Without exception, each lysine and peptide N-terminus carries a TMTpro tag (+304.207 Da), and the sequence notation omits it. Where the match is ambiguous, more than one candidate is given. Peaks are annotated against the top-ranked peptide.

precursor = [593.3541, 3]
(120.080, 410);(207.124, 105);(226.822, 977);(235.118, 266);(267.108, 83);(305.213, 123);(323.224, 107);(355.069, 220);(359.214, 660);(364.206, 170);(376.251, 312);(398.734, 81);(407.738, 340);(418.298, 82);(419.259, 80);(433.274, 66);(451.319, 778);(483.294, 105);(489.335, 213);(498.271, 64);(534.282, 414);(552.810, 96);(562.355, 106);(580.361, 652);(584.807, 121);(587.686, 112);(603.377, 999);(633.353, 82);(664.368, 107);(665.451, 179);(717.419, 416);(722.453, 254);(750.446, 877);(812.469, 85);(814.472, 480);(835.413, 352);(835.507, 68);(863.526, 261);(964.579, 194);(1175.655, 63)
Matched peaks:
451.319 → y1+
580.361 → y2+
717.419 → y3+
359.214 → y3++
814.472 → y4+
407.738 → y4++
376.251 → b1+
489.335 → b2+
603.377 → b3+
750.446 → b4+
863.526 → b5+
964.579 → b6+
664.368 → b9++
562.355 → y2-H2O+
722.453 → a4+
207.124 → int PH-CO
235.118 → int PH
267.108 → int HQ[Deamidated]
120.080 → imm(F)
305.213 → intact tag
ID: ALNFLTPHQ[Deamidated]K - 99%
PTMs: deamidation on Q9; Molecular formula: C70[13C]14H134N16[15N]4O21; Monoisotopic mass: 1777.0384 Da; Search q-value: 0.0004

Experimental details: The sample was digested using trypsin. Instrument: Orbitrap Fusion Lumos.